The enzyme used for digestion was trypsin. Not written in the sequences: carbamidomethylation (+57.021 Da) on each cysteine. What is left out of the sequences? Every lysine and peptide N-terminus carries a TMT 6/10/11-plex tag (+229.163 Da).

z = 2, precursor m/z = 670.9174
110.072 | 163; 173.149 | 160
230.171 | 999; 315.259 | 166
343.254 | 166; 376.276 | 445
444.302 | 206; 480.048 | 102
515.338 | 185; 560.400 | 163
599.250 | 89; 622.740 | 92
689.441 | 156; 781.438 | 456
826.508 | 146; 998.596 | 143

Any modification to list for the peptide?
No, none.

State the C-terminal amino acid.
It is lysine (K).

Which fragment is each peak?
110.072 (imm(H)) | 230.171 (intact tag) | 315.259 (a1+) | 343.254 (b1+) | 376.276 (y1+) | 444.302 (b2+) | 515.338 (b3+) | 560.400 (y3+) | 689.441 (y4+) | 781.438 (b5+) | 826.508 (y5+) | 998.596 (y7+)

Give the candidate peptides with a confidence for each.
ITAHEALK
Est. probability: 99%